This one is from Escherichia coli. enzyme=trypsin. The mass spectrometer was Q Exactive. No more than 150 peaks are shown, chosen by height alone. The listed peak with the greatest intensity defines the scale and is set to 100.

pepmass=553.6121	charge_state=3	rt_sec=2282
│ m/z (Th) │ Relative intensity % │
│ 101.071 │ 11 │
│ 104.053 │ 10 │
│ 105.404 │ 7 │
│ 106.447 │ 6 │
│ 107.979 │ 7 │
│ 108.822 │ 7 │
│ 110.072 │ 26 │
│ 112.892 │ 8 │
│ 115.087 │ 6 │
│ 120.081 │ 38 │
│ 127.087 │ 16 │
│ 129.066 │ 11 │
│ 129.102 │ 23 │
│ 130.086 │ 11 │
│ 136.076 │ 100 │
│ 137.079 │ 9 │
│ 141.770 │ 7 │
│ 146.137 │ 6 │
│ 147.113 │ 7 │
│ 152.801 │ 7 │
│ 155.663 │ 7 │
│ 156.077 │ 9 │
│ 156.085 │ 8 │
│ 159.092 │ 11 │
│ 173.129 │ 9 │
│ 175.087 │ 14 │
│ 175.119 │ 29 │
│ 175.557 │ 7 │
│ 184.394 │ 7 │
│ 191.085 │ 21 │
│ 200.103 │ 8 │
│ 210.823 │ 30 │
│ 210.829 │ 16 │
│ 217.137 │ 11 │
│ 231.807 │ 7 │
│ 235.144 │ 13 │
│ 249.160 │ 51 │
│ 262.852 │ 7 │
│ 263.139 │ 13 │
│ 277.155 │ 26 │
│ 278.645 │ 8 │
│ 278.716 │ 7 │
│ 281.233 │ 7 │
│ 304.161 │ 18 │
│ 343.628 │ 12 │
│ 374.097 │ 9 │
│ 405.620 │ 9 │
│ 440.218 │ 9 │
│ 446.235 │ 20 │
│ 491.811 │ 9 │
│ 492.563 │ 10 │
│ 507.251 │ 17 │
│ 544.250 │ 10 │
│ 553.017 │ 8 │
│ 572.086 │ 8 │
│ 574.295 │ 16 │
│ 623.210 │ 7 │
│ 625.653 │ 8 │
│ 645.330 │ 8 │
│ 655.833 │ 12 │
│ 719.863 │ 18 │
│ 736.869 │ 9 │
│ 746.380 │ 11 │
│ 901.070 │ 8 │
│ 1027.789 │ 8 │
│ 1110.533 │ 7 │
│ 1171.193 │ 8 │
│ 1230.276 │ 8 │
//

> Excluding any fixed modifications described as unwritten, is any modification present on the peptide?
Yes. Modification list: oxidation on M7.

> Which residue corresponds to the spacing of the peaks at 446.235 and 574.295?
The gap amounts to 128.060; the matching residue is glutamine (Q) at residue mass 128.059.

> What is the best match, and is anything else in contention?
LYYVVQM(+15.99)TAQAAER
How sure: 0.99

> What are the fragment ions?
175.12 y1 +R, 304.16 y2 +E, 446.24 y4 +AA, 574.30 y5 +Q, 645.33 y6 +A, 746.38 y7 +T, 277.16 b2 +LY, 440.22 b3 +Y, 278.65 y5-H2O 2+, 249.16 a2, 101.07 imm Q, 104.05 imm M, 136.08 imm Y, 137.08 imm Y 13C